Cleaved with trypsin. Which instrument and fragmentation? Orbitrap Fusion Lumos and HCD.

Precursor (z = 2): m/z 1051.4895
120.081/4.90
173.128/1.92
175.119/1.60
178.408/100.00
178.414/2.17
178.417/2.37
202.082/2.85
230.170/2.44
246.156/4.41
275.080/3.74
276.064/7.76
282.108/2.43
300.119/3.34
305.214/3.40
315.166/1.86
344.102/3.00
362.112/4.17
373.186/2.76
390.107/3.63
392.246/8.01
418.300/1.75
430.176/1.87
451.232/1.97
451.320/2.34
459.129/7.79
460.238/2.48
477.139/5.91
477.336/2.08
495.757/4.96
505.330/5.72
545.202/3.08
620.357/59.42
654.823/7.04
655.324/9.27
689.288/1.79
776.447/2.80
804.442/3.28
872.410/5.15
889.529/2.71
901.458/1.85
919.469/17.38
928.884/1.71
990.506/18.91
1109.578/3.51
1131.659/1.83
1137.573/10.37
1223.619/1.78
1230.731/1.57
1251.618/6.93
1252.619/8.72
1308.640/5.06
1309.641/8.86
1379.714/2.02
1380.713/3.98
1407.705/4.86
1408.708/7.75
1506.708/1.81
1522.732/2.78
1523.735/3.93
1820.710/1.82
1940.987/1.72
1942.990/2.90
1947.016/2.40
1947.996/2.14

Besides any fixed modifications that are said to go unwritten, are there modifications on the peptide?
Reportable modification: yes; a TMTpro tag on the N-terminus and carbamidomethylation on C13.

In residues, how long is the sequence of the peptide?
It contains 17 residues.

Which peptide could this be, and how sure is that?
1. [TMTpro]-SLDPSDAFNGVDC[Carbamidomethyl]NSLS (confidence 0.99)

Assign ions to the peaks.
620.357: b3+, 990.506: b7+, 919.469: b6+, 1137.573: b8+, 1252.619: b9+ 13C, 392.246: b1+, 1408.708: b11+ 13C, 1251.618: b9+, 477.139: int(DC[Carbamidomethyl]NS), 505.330: b2+, 1308.640: b10+, 120.081: imm. F, 1407.705: b11+, 362.112: int(C[Carbamidomethyl]NS), 1523.735: b12+ 13C, 390.107: int(DC[Carbamidomethyl]N), 1109.578: a8+, 305.214: intact tag, 300.119: int(DPS), 804.442: b5+, 344.102: int(C[Carbamidomethyl]NS-H2O), 776.447: a5+, 1522.732: b12+, 282.108: int(DPS-H2O), 477.336: a2+, 1379.714: a11+, 315.166: int(NSL), 901.458: b6-H2O+, 1223.619: a9+

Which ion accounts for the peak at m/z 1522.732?
The signal at m/z 1522.732 is annotated b12+: the first 12 residues (SLDPSDAFNGVD), charge 1+.

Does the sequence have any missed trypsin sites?
No, none.

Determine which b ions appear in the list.
b1, b2, b3, b5, b6, b7, b8, b9, b10, b11 and b12.

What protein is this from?
Clustered mitochondria protein homolog (CLUH, O75153), residues 141 to 157.